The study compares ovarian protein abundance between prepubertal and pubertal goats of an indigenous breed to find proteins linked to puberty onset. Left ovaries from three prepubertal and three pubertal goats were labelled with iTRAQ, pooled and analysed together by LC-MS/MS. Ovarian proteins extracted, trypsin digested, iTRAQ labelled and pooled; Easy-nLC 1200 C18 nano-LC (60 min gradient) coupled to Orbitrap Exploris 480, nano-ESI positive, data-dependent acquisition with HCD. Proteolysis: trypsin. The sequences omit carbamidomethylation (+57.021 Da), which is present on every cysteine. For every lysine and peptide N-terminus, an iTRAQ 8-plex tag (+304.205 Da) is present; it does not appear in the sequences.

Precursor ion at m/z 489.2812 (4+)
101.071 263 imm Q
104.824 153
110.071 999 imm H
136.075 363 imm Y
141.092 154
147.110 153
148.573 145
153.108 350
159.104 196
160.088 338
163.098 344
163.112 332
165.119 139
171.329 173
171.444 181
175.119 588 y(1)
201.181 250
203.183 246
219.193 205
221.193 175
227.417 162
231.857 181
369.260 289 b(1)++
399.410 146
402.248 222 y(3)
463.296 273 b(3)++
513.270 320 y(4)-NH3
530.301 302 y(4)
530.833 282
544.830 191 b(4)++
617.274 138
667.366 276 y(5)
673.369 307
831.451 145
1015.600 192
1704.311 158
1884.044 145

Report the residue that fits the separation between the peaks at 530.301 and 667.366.
A residue mass of 137.059, that of histidine (H), matches the observed gap of 137.065.

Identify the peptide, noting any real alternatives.
1) KTSYAQHQQVR - 99%

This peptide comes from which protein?
40S ribosomal protein S3a (A0A8C2SK28), residues 149 to 159; the same sequence is also encoded elsewhere (other genes: 5).

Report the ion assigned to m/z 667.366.
m/z 667.366 is y(5): the last 5 residues (HQQVR), charge 1+.

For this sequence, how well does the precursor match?
The error is -2.5 ppm relative to the theoretical m/z of 489.2824.